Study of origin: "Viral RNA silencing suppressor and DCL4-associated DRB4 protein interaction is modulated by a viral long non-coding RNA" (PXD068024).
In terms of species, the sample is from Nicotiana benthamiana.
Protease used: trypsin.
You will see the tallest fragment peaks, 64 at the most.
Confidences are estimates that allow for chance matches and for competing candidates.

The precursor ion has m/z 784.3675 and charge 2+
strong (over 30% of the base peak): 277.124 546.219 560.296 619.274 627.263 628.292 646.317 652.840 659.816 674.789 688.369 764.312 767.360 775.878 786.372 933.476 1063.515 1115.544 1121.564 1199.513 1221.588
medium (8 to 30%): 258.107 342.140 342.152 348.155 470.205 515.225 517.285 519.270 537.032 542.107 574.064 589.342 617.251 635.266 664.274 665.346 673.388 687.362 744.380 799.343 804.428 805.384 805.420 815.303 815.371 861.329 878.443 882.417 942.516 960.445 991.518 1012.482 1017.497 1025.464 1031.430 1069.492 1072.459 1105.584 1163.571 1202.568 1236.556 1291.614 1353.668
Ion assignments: 560.296: y5+; 673.388: y6+; 804.428: y7+; 933.476: y8+; 1163.571: y10+; 1291.614: y12+; 646.317: y12++; 348.155: b3+; 635.266: b6+; 764.312: b7+; 1202.568: y11-H2O+; 617.251: b6-H2O+
Best hit: EFAGTEEMIQVGEK (0.98)
Modifications: none
Molecular formula: C67H106N16O25S
Calculated monoisotopic mass: 1566.7236 Da
Mass error: -2.0 ppm
Backbone bonds with an ion: 7 of 13
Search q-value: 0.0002